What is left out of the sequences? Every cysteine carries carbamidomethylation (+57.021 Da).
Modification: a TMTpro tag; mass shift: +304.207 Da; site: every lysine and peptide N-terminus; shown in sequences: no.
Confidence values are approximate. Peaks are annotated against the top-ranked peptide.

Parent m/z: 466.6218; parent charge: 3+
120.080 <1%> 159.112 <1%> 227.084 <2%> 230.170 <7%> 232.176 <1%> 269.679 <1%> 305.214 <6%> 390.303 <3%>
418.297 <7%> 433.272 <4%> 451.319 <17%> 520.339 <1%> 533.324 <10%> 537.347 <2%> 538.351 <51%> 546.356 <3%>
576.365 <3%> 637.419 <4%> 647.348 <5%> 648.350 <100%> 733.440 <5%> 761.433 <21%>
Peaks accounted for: y1 +K at 451.319 | y2 +S at 538.351 | y2(2+) at 269.679 | y3 +V at 637.419 | y5(2+) +DL at 433.272 | b1 +L at 418.297 | b2 +D at 533.324 | b3 +D at 648.350 | b4 +L at 761.433 | y2-H2O at 520.339 | a1 at 390.303 | a4 at 733.440 | cleaved tag at 305.214
Ranked matches: {"LDDLVSK": "secure, 99%"}
Modified residues: only the fixed ones; Theoretical neutral mass: 1396.8423 Da; Precursor error: +0.9 ppm; Backbone bonds with an ion: 6 of 6; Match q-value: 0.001; Residues the ladder does not order: none

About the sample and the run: The sample was prepared from Rattus norvegicus. Experimental condition: material: primary neurons. Proteins were subjected to digestion with trypsin. Acquisition was done on Orbitrap Exploris 480. Multiply charged fragments may be listed at their singly charged m/z, since the data were charge-deconvoluted.